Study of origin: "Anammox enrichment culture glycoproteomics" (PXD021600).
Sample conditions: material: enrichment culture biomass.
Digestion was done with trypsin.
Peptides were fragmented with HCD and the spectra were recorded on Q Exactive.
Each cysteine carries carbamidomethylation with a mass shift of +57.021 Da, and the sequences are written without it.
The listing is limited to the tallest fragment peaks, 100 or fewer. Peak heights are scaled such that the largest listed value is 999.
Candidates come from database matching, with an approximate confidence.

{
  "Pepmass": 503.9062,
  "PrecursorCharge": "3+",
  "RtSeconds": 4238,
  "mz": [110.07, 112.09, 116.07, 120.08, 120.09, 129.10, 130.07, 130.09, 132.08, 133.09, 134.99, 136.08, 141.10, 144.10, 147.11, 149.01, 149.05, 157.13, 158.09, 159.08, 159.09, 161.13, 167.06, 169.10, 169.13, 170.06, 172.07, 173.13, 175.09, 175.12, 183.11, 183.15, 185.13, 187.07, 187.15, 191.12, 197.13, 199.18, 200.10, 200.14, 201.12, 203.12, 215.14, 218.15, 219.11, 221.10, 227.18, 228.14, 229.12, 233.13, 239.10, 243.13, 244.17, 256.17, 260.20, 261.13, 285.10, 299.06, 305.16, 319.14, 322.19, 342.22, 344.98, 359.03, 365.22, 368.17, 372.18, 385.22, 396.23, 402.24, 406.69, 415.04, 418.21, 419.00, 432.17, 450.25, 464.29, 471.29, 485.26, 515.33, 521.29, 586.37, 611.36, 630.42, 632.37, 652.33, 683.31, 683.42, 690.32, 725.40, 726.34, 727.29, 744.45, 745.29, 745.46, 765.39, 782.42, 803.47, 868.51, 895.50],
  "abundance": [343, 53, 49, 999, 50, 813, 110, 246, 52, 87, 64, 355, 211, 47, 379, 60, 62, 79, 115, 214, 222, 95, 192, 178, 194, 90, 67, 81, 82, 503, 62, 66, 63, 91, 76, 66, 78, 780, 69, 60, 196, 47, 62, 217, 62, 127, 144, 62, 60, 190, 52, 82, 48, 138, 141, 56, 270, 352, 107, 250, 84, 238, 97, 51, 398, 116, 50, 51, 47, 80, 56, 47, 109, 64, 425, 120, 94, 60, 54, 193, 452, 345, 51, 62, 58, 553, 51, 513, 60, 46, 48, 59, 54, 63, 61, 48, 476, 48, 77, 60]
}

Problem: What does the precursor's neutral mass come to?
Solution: Neutral mass: 1508.697 Da; formula: (m/z − 1.00728) × 3.

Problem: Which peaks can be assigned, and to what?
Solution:
m/z 110.07: Imm-H
m/z 112.09: Imm-R-NH3
m/z 120.08: Imm-F
m/z 158.09: y1-NH3
m/z 175.12: y1
m/z 221.10: b2-CH4SO
m/z 285.10: b2
m/z 305.16: y2-NH3
m/z 322.19: y2
m/z 368.17: b3-CH4SO
m/z 432.17: b3
m/z 450.25: y3
m/z 521.29: y4
m/z 652.33: y5
m/z 727.29: b6-H2O
m/z 745.29: b6

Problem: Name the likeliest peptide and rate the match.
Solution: M[+15.9949]HFPDTLMAQFR (confidence 99%)

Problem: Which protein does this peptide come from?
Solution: Hypothetical (Tetraheme) protein (KSMBR1_1463, Q1PZE9, Kuenenia stuttgartiensis), residues 208 to 219 (not unique: other genes encoding it, 1).